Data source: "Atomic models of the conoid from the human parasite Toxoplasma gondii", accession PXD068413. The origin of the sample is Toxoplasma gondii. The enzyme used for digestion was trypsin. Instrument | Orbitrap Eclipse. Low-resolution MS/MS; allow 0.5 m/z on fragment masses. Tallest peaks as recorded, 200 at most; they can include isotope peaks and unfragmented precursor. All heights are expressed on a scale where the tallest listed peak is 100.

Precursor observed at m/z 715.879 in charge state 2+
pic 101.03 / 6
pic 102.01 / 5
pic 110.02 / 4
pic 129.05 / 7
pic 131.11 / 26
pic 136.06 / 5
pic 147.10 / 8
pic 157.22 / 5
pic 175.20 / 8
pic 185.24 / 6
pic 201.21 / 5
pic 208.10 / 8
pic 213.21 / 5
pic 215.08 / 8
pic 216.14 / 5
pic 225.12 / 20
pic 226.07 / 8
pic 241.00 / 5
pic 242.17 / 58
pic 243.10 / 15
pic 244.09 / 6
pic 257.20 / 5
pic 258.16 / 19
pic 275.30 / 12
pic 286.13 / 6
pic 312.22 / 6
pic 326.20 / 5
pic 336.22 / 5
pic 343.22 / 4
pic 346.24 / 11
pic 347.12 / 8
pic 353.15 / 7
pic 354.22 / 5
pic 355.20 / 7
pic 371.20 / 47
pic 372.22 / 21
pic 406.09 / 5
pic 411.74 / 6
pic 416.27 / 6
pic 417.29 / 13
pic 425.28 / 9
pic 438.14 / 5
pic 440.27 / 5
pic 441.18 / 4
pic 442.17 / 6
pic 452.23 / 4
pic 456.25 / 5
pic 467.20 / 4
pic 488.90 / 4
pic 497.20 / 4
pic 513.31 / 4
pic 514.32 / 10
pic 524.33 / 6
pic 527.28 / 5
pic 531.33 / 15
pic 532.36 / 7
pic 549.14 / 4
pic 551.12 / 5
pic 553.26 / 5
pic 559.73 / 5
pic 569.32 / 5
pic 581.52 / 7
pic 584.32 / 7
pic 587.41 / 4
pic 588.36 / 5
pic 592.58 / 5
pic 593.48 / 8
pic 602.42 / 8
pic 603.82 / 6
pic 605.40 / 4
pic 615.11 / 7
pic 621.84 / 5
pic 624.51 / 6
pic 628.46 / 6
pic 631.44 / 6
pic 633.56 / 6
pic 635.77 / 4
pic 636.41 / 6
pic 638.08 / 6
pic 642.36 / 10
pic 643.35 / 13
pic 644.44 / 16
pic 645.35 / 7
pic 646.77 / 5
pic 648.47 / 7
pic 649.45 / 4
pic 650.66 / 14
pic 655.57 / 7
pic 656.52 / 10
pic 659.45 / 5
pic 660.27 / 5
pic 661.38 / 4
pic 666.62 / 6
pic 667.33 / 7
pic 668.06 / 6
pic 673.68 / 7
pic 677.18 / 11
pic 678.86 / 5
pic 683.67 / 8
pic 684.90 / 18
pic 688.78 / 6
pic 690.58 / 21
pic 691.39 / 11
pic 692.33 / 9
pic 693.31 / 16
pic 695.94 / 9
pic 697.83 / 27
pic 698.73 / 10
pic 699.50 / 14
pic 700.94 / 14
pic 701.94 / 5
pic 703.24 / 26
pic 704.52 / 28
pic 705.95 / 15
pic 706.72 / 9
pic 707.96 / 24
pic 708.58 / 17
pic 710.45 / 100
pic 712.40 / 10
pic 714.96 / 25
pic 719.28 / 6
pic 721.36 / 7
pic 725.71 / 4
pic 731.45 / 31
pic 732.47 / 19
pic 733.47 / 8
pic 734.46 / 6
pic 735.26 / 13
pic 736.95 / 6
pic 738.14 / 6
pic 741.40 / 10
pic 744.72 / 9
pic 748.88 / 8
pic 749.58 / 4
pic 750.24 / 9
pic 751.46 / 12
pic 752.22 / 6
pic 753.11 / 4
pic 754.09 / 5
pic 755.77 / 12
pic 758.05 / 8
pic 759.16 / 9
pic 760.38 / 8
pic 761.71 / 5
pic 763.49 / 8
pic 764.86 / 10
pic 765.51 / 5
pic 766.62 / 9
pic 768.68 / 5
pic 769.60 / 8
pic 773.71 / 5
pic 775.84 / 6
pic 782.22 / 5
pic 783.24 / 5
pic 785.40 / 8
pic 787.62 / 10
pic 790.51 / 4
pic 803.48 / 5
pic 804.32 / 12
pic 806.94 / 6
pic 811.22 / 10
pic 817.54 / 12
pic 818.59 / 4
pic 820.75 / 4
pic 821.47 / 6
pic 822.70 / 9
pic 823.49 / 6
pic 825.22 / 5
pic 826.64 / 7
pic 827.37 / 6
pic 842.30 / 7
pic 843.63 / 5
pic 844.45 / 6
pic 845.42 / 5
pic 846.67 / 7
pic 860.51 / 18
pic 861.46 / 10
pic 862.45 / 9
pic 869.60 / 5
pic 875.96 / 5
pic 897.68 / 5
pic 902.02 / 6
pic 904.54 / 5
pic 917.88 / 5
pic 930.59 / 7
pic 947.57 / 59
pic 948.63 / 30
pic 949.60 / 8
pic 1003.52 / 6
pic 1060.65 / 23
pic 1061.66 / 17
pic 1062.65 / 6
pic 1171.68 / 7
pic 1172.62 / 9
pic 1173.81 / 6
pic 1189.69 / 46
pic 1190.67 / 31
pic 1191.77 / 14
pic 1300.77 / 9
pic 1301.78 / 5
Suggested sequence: LQELSESLNAAQK - 99%
Molecular formula: C60H103N17O23; Calculated monoisotopic mass: 1429.7413 Da; Backbone bonds with an ion: 11 of 12; Protein: Uncharacterized protein (TGME49_239300, S8GG84); Location: 391-403; Species: Toxoplasma gondii
Annotation: y1 = 147.10, b2-NH3 = 225.12, b2 = 242.17, y2-H2O = 257.20, y2-NH3 = 258.16, y2 = 275.30, a3 = 343.22, y3 = 346.24, b3-H2O = 353.15, b3 = 371.20, y4 = 417.29, y5-H2O = 513.31, y5-NH3 = 514.32, y5 = 531.33, b5-H2O = 553.26, y6 = 644.44, y6 iso1 = 645.35, y7 = 731.45, y7 iso1 = 732.47, y8 = 860.51, y8 iso1 = 861.46, y9 = 947.57, y9 iso1 = 948.63, y10 = 1060.65, y10 iso1 = 1061.66, y11-H2O = 1171.68, y11-NH3 = 1172.62, y11-NH3 iso1 = 1173.81, y11 = 1189.69, y11 iso1 = 1190.67